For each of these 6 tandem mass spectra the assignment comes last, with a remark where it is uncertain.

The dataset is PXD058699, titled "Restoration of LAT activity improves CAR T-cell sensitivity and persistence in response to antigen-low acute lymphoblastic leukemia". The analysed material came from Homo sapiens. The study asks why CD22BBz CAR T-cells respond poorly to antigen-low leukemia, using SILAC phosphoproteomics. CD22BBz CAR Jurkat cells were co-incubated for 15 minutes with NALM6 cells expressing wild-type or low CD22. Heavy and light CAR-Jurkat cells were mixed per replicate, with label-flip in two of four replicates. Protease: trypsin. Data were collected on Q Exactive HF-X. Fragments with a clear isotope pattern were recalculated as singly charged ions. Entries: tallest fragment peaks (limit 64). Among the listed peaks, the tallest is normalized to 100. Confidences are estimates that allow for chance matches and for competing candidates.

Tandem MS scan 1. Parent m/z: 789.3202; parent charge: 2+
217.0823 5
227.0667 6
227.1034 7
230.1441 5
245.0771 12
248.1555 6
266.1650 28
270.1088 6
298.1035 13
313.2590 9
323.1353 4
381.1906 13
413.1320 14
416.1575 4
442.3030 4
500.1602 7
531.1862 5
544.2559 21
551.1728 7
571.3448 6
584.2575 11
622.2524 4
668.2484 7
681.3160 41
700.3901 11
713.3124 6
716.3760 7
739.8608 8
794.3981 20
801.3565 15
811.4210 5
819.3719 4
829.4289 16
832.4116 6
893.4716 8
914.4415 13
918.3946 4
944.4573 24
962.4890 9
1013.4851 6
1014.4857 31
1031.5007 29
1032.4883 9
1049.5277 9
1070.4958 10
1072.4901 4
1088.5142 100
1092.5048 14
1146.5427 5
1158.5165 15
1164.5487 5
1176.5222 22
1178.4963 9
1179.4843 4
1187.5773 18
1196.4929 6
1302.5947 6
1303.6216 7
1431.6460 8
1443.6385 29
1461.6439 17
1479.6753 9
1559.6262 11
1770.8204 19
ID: EGEDSS(+79.97)VIHYDDK(+4.03) [65%] or EGEDS(+79.97)SVIHYDDK(+4.03) [35%]
The peaks do not settle the modification site.
Peak annotations (top candidate): 248.1555 [y2-H2O] | 266.1650 [y2] | 298.1035 [b3-H2O] | 381.1906 [y3] | 413.1320 [b4-H2O] | 416.1575 [int HYD] | 500.1602 [b5-H2O] | 531.1862 [int HYDD] | 544.2559 [y4] | 681.3160 [y5] | 794.3981 [y6] | 893.4716 [y7] | 962.4890 [y8-H3PO4] | 1049.5277 [y9-H3PO4] | 1164.5487 [y10-H3PO4]

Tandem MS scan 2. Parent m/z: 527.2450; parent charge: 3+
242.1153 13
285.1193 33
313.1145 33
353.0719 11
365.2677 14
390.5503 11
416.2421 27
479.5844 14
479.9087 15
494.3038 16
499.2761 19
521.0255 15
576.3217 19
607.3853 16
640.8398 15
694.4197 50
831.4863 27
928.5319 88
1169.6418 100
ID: NSEPGS(+79.97)PHSLEALR(+6.02) [95%]
PTMs: phosphorylation on S6 and a heavy SILAC label on R14
Peak annotations: 313.1145 [b3-H2O] | 416.2421 [y7^2] | 494.3038 [y4] | 499.2761 [y9-H3PO4^2] | 576.3217 [y11-H3PO4^2] | 607.3853 [y5] | 640.8398 [y12-H3PO4^2] | 694.4197 [y6] | 831.4863 [y7] | 928.5319 [y8]

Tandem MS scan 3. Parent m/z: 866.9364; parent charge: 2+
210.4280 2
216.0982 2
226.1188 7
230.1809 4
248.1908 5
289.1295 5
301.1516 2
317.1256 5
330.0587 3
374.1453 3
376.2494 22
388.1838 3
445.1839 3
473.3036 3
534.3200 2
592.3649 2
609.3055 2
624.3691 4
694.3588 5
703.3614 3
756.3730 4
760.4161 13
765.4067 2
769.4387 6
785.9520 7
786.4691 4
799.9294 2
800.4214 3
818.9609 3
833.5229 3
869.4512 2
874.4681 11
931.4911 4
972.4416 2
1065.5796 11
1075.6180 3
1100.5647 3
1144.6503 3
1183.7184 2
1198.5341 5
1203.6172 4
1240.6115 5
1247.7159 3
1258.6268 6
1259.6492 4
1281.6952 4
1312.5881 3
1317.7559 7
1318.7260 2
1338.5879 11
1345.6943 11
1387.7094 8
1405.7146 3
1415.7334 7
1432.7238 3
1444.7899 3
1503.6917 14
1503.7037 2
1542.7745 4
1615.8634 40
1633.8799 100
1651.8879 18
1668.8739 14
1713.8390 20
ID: TAQSPAM(+15.99)VGSPIR(+6.02)S(+79.97)PK(+4.03) [70%]
Peak annotations: 230.1809 [y2-H2O] | 248.1908 [y2] | 301.1516 [b3] | 388.1838 [b4] | 624.3691 [y12-H3PO4^2] | 694.3588 [b14-H3PO4^2] | 769.4387 [y6-H2O] | 833.5229 [y8-H3PO4] | 874.4681 [y7] | 931.4911 [y8] | 1247.7159 [y12-H3PO4] | 1281.6952 [y12-CH4SO] | 1345.6943 [y12] | 1387.7094 [b14-H3PO4] | 1432.7238 [y13] | 1542.7745 [y14-H2O]

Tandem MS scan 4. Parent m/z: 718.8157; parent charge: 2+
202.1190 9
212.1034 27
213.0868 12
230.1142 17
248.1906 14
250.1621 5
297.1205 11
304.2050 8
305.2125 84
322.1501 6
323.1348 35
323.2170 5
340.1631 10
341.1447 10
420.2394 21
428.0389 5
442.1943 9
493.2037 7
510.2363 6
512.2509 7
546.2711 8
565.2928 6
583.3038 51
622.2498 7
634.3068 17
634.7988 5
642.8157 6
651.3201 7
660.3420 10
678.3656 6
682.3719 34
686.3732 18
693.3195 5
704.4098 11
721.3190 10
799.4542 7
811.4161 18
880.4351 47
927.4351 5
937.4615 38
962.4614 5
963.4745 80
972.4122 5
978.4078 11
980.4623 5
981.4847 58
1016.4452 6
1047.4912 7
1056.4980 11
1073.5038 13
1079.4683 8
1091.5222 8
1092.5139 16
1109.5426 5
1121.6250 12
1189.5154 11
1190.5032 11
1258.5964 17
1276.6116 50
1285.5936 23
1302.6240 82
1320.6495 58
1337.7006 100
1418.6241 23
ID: QTQTS(+79.97)EVYDGPK(+4.03) [99%]
PTMs: phosphorylation on S5 and a SILAC label on K12
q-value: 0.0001
Peak annotations: 202.1190 [a2] | 212.1034 [b2-H2O] | 213.0868 [b2-NH3] | 230.1142 [b2] | 248.1906 [y2] | 305.2125 [y3] | 340.1631 [b3-H2O] | 341.1447 [b3-NH3] | 420.2394 [y4] | 442.1943 [b4-NH3] | 565.2928 [y5-H2O] | 583.3038 [y5] | 682.3719 [y6] | 811.4161 [y7] | 880.4351 [y8-H3PO4] | 978.4078 [y8] | 981.4847 [y9-H3PO4] | 1079.4683 [y9] | 1109.5426 [y10-H3PO4] | 1189.5154 [y10-H2O] | 1190.5032 [y10-NH3]

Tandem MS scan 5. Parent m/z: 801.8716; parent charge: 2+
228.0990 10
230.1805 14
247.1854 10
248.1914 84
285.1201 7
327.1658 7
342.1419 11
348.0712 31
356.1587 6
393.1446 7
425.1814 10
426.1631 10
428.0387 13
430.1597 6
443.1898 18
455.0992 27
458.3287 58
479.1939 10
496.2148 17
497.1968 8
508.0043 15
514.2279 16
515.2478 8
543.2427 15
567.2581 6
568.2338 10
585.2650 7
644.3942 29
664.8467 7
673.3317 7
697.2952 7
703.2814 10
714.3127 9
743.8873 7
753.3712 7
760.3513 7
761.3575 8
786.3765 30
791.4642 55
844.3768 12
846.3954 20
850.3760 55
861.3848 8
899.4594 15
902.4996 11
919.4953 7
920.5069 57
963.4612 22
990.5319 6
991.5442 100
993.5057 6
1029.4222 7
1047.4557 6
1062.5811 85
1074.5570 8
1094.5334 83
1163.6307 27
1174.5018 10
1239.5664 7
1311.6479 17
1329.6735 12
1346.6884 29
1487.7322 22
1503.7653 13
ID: SAS(+79.97)NTAAEFGEPLPK(+4.03) [70%] or S(+79.97)ASNTAAEFGEPLPK(+4.03) [25%]
The peaks do not settle the modification site.
Peak annotations (top candidate): 228.0990 [b3-H3PO4] | 230.1805 [y2-H2O] | 248.1914 [y2] | 342.1419 [b4-H3PO4] | 443.1898 [b5-H3PO4] | 458.3287 [y4] | 514.2279 [b6-H3PO4] | 585.2650 [b7-H3PO4] | 644.3942 [y6] | 714.3127 [b8-H3PO4] | 791.4642 [y7] | 861.3848 [b9-H3PO4] | 902.4996 [y8-H2O] | 920.5069 [y8] | 991.5442 [y9] | 1062.5811 [y10] | 1163.6307 [y11] | 1346.6884 [y13-H3PO4]

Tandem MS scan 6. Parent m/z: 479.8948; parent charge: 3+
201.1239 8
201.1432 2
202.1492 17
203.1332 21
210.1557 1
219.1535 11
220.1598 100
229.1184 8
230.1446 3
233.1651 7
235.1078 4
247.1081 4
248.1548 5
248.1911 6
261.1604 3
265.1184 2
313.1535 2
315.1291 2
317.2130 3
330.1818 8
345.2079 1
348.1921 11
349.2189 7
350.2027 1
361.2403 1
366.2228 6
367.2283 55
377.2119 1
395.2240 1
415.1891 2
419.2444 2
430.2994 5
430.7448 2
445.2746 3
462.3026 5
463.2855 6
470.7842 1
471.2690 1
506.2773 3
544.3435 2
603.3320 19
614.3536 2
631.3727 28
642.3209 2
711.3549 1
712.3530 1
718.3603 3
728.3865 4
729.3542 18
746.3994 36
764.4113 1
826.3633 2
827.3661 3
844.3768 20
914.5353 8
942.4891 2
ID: EYGEQIDPSTHR(+6.02) [60%]
Peak annotations: 201.1239 [y3-H2O^2] | 265.1184 [a2] | 419.2444 [y3] | 506.2773 [y4] | 603.3320 [y5] | 718.3603 [y6] | 942.4891 [y8-NH3]